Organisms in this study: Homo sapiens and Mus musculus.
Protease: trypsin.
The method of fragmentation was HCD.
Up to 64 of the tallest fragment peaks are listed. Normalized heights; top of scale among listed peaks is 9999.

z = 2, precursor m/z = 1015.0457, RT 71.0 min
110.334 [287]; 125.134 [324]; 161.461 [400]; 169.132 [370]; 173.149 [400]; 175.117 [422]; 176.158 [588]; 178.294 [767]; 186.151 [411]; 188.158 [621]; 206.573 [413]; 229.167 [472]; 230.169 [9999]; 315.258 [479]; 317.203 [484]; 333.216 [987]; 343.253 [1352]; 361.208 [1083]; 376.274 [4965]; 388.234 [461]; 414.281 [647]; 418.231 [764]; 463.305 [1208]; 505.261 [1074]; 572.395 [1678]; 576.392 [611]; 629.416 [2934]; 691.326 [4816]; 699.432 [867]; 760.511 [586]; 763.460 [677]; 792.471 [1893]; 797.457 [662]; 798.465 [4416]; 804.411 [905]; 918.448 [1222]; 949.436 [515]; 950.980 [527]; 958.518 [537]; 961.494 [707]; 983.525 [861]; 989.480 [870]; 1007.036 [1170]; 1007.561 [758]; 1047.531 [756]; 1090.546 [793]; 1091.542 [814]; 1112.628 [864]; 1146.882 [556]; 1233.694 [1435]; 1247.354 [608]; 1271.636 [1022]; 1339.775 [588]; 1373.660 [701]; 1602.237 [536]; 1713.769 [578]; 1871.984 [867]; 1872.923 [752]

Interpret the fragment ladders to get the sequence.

Precursor (2+) at m/z 1015.0457: neutral mass 2028.077 Da.

Beginning at water plus a proton (19.018), read the y ions from the C-terminus:
y1 376.274: +357.256 = K(+229.16)
y3 572.395: +196.121 = a gap consistent with P + V
y4 629.416: +57.021 = G
y5 792.471: +163.055 = Y
Spacing between the final y ion and MH+: 1236.61 = an unread stretch

b-ion ladder, read starting at the N-terminus, from a single proton (1.007):
b1 361.208: +360.201 = M with the terminal +229.16
b2 418.231: +57.023 = G
b3 505.261: +87.030 = S
b(n) 691.326: +186.065 = a gap consistent with W, or A + D, or E + G
b(n) 804.411: +113.085 = L/I
b(n) 918.448: +114.037 = N
b(n) 989.480: +71.032 = A
b(n) 1090.546: +101.066 = T

Between the cleavages of b 1090.546 and y 792.471, by the precursor mass: 147.07 = F

Result: (+229.16)-MGS<186.065>LNATFYG<196.121>K(+229.16), incomplete where a mass is shown. I and L are not distinguished.

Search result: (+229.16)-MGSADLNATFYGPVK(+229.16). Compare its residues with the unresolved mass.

AD accounts for the 186.065 gap (calc. 186.064).
PV accounts for the 196.121 gap (calc. 196.121).
Total: 2028.076 Da calculated, 2028.077 Da from the precursor.

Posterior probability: 99%
Assigned peaks: 230.169 -> cleaved tag | 333.216 -> a1 | 361.208 -> b1 | 376.274 -> y1 | 418.231 -> b2 | 505.261 -> b3 | 572.395 -> y3 | 629.416 -> y4 | 691.326 -> b5 | 792.471 -> y5 | 804.411 -> b6 | 918.448 -> b7 | 961.494 -> a8 | 989.480 -> b8 | 1090.546 -> b9 | 1091.542 -> b9 13C